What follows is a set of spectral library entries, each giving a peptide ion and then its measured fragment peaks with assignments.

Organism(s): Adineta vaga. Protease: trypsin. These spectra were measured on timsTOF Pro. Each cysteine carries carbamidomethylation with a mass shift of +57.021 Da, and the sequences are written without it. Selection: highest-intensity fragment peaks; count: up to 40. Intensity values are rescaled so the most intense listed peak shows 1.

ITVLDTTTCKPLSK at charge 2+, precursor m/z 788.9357
191.949	0.217
262.086	0.301
296.197	0.426 [b3-18]
329.086	0.213
343.162	0.481
440.725	0.228
444.288	0.513 [y4]
462.292	0.209
522.197	0.205
541.122	0.226
561.319	0.220
575.791	0.605 [y10^2]
592.281	0.207
599.355	0.855
614.328	0.267
632.342	0.405 [y11^2]
632.837	0.761
632.868	0.218
663.860	0.252 [b12-17^2]
681.872	1.000 [y12^2]
682.866	0.530
683.378	0.267
687.369	0.274
726.423	0.301
732.408	0.407 [y6]
733.393	0.312
766.883	0.797
779.927	0.396 [prec-18^2]
781.437	0.291
782.881	0.217
790.988	0.207
833.448	0.250 [y7]
934.499	0.349 [y8]
1005.487	0.205 [b9]
1121.622	0.640
1122.631	0.659
1150.575	0.674 [y10]
1263.663	0.278 [y11]
1276.665	0.205
1363.734	0.265
Certainty: 99%

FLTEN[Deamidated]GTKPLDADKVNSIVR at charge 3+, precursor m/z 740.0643
233.166	0.160 [a2]
261.163	0.211 [b2]
431.176	0.108
473.239	0.104 [b4-18]
501.293	0.133 [y9^2]
576.647	0.115
588.346	0.417 [y5]
606.276	0.139 [b5]
631.258	0.113
639.799	0.197
648.340	0.108
653.349	0.555 [y18^3]
663.876	0.164 [y12^2]
664.374	0.191 [y12^2 isotope]
687.412	0.401 [y6]
691.041	0.099 [y19^3]
691.373	0.308
692.043	0.204
710.862	0.135
727.921	0.160 [y13^2]
728.915	0.101
734.060	0.136 [prec-18^3]
734.394	0.449 [prec-17^3]
741.826	0.121
806.953	0.252 [y15^2]
815.513	0.182 [y7]
847.406	0.328
848.407	0.900
864.472	0.121 [y16^2]
865.475	0.167
928.988	0.167 [y17^2]
929.489	0.352 [y17^2 isotope]
930.009	0.187
942.521	0.319
963.434	0.175
964.436	0.353
979.510	1.000 [y18^2]
1001.572	0.108 [y9]
1088.577	0.125
1327.740	0.204
Certainty: 99%

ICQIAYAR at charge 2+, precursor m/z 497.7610
205.615	0.023
214.154	0.033
235.105	0.054
246.156	0.030 [y2]
255.048	0.024
273.118	0.022
274.122	0.070 [b2]
289.097	0.110 [internal CQ]
331.144	0.027
384.173	0.032 [b3-18]
386.154	0.029
402.182	0.116 [b3]
402.213	0.026
403.180	0.024
409.220	0.094 [y3]
423.196	0.025
424.205	0.026
438.184	0.022
439.234	0.023
441.220	0.071 [y7^2]
456.192	0.032
470.775	0.026
480.257	0.561 [y4]
495.233	0.047
530.287	0.023
552.276	0.022
552.306	0.025
593.343	0.574 [y5]
595.312	0.023
635.798	0.025
641.388	0.025
658.290	0.023
704.370	0.314 [y6-17]
720.237	0.028
721.398	1.000 [y6]
749.368	0.023 [b6]
828.352	0.026
864.387	0.038
881.431	0.674 [y7]
883.413	0.022
Certainty: 99%